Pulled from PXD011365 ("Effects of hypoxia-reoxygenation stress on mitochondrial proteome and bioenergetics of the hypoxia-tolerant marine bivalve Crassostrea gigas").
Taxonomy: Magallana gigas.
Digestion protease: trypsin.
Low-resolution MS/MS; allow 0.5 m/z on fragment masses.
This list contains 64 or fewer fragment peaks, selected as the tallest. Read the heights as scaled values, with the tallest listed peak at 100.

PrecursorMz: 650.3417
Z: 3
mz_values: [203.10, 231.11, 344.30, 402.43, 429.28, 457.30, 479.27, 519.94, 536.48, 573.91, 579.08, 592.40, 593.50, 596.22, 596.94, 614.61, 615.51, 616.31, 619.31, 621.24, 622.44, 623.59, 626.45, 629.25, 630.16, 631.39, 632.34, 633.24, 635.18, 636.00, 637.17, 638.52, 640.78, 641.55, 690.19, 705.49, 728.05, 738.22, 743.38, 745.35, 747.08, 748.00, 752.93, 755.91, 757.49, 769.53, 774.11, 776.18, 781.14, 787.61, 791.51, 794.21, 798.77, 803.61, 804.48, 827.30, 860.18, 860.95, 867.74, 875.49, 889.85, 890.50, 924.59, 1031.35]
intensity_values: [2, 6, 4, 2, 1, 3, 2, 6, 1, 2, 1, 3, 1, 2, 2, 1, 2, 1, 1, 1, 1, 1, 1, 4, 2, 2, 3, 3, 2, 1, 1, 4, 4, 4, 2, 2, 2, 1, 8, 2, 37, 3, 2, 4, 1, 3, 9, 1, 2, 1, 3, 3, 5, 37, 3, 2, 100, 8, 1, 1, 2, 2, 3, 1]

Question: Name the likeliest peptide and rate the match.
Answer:
* TELIWDMEKPFLEAVK (99%)

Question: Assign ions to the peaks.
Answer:
- 747.08: y12²⁺
- 860.18: y14²⁺ +LI
- 924.59: y15²⁺ +E
- 231.11: b2 +TE
- 344.30: b3 +L
- 457.30: b4 +I
- 743.38: b12-H2O²⁺
- 803.61: y7 or y13²⁺

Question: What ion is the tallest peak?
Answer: Peak m/z 860.18 -> y14²⁺: the last 14 residues (LIWDMEKPFLEAVK), charge 2+.